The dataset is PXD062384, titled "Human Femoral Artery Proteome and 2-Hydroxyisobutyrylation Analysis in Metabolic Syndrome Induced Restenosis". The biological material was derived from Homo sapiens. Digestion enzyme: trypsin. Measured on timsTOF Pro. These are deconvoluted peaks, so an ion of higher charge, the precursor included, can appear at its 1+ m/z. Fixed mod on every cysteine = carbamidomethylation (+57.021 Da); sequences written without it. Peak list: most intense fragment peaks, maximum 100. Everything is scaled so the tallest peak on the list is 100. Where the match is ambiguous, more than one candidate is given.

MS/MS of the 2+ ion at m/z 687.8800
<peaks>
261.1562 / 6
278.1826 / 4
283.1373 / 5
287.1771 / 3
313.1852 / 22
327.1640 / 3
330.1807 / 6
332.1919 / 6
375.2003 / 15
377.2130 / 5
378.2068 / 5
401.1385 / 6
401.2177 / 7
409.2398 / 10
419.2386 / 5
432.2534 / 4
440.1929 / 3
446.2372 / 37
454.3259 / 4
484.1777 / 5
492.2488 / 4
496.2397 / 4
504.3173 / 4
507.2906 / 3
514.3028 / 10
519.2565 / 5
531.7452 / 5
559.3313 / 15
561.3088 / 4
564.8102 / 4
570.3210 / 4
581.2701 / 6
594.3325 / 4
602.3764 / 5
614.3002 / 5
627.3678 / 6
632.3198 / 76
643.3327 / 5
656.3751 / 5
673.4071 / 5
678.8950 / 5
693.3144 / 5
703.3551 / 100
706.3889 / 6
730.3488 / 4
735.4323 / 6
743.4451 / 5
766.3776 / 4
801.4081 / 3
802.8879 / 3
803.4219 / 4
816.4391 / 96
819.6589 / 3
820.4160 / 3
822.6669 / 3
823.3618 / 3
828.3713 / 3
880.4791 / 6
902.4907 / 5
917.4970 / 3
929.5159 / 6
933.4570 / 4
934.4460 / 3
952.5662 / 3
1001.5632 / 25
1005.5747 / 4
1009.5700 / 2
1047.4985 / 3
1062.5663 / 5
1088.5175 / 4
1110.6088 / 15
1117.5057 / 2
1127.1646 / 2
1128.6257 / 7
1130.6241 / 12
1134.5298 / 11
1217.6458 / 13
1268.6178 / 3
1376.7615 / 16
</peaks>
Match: FVQALLAPCSLR
Certainty: high, 99%
Alternatives: -
PTMs: only the fixed ones | Calculated monoisotopic mass: 1373.7489 Da | Explained intensity: 53% | Backbone bonds with an ion: 6 of 11 | Taxon: Homo sapiens | Observed mass: 1373.745 Da
What each peak is:
313.1852	int. QAL
375.2003	b3
446.2372	b4
559.3313	b5
564.8102	y10 2+
614.3002	y5-H2O
632.3198	y5
703.3551	y6
743.4451	b7
816.4391	y7
929.5159	y8
1110.6088	y10-H2O
1128.6257	y10